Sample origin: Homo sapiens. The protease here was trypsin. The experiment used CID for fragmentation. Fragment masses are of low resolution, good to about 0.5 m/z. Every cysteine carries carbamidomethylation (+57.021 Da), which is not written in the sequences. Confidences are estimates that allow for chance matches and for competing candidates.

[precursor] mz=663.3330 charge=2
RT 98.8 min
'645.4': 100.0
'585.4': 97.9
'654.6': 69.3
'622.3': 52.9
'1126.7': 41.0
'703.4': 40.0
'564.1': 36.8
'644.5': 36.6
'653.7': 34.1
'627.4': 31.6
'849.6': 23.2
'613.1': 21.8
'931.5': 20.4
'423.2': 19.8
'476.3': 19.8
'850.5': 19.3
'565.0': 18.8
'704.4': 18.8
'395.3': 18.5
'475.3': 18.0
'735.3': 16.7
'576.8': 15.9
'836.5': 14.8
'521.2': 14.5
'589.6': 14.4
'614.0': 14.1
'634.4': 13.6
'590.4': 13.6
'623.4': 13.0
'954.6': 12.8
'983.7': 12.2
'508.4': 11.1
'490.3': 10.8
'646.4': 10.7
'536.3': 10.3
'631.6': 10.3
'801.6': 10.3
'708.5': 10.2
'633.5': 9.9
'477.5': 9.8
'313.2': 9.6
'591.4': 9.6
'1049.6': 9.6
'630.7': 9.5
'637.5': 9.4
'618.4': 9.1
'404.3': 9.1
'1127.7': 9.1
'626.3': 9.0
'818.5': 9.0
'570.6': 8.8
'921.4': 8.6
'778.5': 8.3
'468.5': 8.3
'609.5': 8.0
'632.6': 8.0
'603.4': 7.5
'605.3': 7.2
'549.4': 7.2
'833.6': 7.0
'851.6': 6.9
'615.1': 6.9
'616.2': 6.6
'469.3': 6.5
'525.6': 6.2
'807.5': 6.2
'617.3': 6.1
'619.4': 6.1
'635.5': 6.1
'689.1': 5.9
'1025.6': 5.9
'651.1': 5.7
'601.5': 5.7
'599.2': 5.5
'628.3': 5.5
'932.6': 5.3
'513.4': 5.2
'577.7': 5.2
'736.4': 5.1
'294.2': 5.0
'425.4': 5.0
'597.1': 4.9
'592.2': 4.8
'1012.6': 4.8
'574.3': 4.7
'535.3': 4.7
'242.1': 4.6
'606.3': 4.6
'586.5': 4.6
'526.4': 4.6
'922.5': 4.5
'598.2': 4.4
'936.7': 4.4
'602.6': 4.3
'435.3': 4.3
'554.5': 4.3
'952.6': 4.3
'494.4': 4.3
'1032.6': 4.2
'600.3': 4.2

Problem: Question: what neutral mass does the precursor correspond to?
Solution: With 1.00728 as the proton mass, (m/z − 1.00728) × 2 = 1324.651 Da.

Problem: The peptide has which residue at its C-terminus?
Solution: Lysine [K].

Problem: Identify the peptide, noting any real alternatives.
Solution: GVWM(ox)QAEITFK
Confidence: confident

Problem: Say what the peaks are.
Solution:
mz,ion
294.2,y2
395.3,y3
508.4,y4
637.5,y5
708.5,y6
836.5,y7
983.7,y8
585.4,y9²⁺
490.3,b4
618.4,b5
818.5,b7
931.5,b8
1032.6,b9
654.6,precursor-H2O²⁺
932.6,b8 13C

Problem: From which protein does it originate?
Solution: MAM domain-containing protein 2 (MAMDC2, Q7Z304), residues 452 to 462.

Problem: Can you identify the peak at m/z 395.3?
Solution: The peak at m/z 395.3 comes from y3, that is, the last 3 residues (TFK), charge 1+.